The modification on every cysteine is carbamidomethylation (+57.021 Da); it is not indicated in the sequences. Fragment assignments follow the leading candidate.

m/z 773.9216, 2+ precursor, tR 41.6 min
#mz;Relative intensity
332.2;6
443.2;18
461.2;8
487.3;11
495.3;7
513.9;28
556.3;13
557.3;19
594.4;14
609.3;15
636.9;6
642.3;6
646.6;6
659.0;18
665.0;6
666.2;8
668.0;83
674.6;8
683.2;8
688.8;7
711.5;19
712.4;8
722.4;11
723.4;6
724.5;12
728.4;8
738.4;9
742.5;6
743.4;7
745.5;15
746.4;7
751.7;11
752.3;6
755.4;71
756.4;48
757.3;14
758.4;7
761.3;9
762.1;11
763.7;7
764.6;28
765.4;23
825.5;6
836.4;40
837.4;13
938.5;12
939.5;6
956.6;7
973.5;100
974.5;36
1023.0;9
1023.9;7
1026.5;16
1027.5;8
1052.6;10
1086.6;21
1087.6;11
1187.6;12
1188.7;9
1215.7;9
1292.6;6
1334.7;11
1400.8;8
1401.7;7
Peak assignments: y4 (495.3), y5 (609.3), y6 (722.4), y7 (836.4), y8 (973.5), y8^2 (487.3), y9 (1086.6), y10 (1187.6), y10^2 (594.4), y11 (1334.7), y11^2 (668.0), y12^2 (724.5), b4 (461.2), b6 (711.5), b7 (825.5), b8 (938.5), b9 (1052.6), b10 (1215.7), b11^2 (636.9), b12 (1400.8), y8-NH3 (956.6), b4-H2O (443.2), b5-H2O (556.3), b5-NH3 (557.3), b6 isotope (712.4), y6 isotope (723.4), y7 isotope (837.4), b8 isotope (939.5), y8 isotope (974.5), y9 isotope (1087.6), y10 isotope (1188.7), b12 isotope (1401.7)
Proposed peptides: {"VIFTIHNLNYGQK": 0.99}
PTMs: none
Formula: C72H111N19O19
Mass error: -1.1 ppm
Bonds covered: 12 of 12

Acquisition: The sample material stems from Chlamydomonas reinhardtii. The sample: run type: fraction series; material: whole cells; fraction: 50. Protease used: trypsin. The spectra were recorded with CID fragmentation. Fragment masses are of low resolution, good to about 0.5 m/z.